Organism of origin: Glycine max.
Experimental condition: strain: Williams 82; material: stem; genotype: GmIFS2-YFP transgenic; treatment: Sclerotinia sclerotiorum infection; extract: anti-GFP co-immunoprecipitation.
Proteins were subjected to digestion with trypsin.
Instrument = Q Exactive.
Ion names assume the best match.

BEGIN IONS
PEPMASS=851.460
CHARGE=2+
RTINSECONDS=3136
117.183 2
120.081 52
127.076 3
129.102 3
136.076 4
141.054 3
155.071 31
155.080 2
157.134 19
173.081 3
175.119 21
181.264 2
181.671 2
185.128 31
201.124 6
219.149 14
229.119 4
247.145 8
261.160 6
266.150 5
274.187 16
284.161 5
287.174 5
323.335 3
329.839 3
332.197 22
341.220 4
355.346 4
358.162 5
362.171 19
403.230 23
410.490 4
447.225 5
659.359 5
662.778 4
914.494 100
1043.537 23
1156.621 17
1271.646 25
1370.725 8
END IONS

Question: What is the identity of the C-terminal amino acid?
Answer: Arginine (R)

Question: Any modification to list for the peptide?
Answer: Negative.

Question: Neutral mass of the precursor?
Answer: 1700.905 Da, calculated as (m/z − 1.00728) × 2.

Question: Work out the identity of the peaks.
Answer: y(1) (175.119); y(2) (274.187); y(3) (403.230); y(8) (914.494); y(9) (1043.537); y(10) (1156.621); y(11) (1271.646); y(12) (1370.725); b(2) (185.128); b(3) (332.197); a(2) (157.134); internal DL-CO (201.124); internal FV-CO (219.149); internal DL (229.119); internal FV (247.145); internal LF (261.160); internal PSV-H2O (266.150); internal PSV (284.161); internal DLE (358.162); internal FVD (362.171); F immonium (120.081)

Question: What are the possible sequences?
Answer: ALFVDLEPSVIDEVR (0.99)

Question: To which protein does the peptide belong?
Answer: Tubulin alpha chain (LOC100796371, I1N898), residues 65 to 79 (other genes whose proteins hold it: 1).

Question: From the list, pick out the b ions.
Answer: b2 and b3.

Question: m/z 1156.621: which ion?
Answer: m/z 1156.621 represents y(10), namely the last 10 residues (LEPSVIDEVR), charge 1+.

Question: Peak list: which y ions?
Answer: y1, y2, y3, y8, y9, y10, y11 and y12.